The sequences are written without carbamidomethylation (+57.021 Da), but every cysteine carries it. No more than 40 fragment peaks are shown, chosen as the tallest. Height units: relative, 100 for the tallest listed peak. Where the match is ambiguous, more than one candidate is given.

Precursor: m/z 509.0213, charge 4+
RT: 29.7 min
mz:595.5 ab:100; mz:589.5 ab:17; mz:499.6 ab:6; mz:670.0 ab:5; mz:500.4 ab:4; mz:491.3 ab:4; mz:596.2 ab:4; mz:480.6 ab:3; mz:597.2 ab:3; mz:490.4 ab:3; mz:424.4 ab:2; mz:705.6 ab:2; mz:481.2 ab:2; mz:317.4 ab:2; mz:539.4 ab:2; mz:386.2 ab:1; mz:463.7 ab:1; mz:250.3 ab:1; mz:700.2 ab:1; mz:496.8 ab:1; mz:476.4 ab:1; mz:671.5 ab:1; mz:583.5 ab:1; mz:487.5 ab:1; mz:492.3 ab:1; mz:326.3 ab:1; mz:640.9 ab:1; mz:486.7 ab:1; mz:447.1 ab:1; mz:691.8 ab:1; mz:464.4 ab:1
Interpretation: IK[Label:13C(6)15N(2)]PNEHTQAIIEQHGGSR[Label:13C(6)15N(4)]
ID confidence: 80%
Other contenders: n/a
Fragment assignments: y16(3+) = 595.5 | y16-H2O(3+) = 589.5

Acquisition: Sample species: Staphylococcus aureus subsp. aureus str. Newman. The digest was prepared with trypsin. Note that fragmentation was by CID. Expect fragment mass errors of up to 0.5 m/z.